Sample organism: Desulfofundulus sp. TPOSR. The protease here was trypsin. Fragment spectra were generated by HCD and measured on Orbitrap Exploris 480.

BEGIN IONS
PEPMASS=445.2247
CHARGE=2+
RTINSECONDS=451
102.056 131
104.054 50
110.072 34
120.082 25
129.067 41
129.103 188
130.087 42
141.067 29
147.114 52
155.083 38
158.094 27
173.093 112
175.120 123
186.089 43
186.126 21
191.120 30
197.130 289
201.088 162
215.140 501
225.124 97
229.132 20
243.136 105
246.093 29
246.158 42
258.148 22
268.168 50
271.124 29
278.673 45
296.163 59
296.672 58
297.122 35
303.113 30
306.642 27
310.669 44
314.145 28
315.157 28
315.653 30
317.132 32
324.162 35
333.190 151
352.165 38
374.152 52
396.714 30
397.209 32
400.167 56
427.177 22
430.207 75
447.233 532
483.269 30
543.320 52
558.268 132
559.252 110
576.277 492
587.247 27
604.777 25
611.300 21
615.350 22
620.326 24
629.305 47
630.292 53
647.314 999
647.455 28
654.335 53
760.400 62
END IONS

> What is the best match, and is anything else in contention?
ELAENSAR
Match confidence: high, 99%

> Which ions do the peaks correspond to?
102.06: a(1)
158.09: y(1)-17
173.09: int AE-28
175.12: y(1)
201.09: int AE
215.14: a(2)
225.12: b(2)-18
229.13: y(2)-17
243.14: b(2)
246.16: y(2)
296.16: b(3)-18
315.16: y(6)-18^2
324.16: y(6)^2
333.19: y(3)
430.21: y(4)-17
447.23: y(4)
558.27: y(5)-18
559.25: y(5)-17
576.28: y(5)
629.31: y(6)-18
630.29: y(6)-17
647.31: y(6)
760.40: y(7)

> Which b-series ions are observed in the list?
b2.

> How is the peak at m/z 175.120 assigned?
The peak at m/z 175.120 belongs to y(1), i.e. the last residue (R), charge 1+.